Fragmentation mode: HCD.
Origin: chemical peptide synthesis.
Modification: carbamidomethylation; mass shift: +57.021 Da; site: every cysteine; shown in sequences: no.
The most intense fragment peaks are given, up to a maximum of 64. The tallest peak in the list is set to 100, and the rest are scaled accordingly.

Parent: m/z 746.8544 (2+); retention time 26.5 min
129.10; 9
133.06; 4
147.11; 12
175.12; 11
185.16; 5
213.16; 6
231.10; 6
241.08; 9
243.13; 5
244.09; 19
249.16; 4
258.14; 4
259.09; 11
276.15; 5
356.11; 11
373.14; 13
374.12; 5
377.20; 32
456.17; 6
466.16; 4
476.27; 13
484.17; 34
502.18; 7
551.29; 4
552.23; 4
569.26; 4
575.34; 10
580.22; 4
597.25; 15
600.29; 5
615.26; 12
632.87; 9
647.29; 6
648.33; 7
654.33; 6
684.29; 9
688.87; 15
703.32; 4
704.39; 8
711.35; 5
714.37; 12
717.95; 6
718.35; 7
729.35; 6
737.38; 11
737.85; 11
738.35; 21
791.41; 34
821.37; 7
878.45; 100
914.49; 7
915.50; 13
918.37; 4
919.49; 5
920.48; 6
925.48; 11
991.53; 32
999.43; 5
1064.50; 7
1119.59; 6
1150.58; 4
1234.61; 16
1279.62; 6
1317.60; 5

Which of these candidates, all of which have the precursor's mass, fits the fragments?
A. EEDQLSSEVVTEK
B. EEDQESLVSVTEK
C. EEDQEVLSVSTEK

A: EEDQLSSEVVTEK. How many b and y ions match? 16 for A, 10 for B and 9 for C.

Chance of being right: 99%
Peak assignments:
y1-H2O 129.10
y1 147.11
a2 231.10
b2-H2O 241.08
int. DQ 244.09
y2-H2O 258.14
b2 259.09
y2 276.15
b3-H2O 356.11
int. EDQ 373.14
b3 374.12
y3 377.20
y4 476.27
b4-H2O 484.17
b4 502.18
y10-H2O(2+) 551.29
y5 575.34
b5-H2O 597.25
b5 615.26
b6-H2O 684.29
y6 704.39
precursor-H2O(2+) 737.85
y7 791.41
y8 878.45
b8 918.37
y9 991.53
b9-H2O 999.43
y10 1119.59
y11 1234.61